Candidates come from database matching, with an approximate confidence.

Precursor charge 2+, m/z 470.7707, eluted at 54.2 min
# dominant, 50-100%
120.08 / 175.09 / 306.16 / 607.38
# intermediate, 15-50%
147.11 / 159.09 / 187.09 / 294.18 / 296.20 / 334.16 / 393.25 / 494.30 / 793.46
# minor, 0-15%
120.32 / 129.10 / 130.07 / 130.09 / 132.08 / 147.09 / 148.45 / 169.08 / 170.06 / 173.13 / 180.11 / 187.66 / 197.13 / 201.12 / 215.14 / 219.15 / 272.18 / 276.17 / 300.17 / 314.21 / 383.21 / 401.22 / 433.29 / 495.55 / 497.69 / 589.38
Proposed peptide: FWLTVFK [confident, 99%]
Formula: C50H69N9O9
Monoisotopic mass: 939.5218 Da
Bond coverage: 6 of 6
From protein: Nucleosome assembly protein 1-like 1 (NAP1L1, P55209)
Position in protein: 170-176
Fragment assignments: [(120.08, "imm. F"), (607.38, "y5"), (306.16, "a2"), (294.18, "y2"), (334.16, "b2"), (296.20, "LTV-H2O internal"), (494.30, "y4"), (793.46, "y6"), (393.25, "y3"), (159.09, "imm. W"), (147.11, "y1"), (129.10, "y1-H2O"), (130.09, "y1-NH3"), (589.38, "y5-H2O"), (383.21, "WLT-H2O internal"), (272.18, "WL-CO internal"), (276.17, "y2-H2O"), (197.13, "LT-H2O internal"), (314.21, "LTV internal"), (300.17, "WL internal"), (201.12, "TV internal"), (215.14, "LT internal"), (401.22, "WLT internal"), (173.13, "TV-CO internal")]

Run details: The sample derives from Homo sapiens. Tandem mass spectra were obtained by HCD.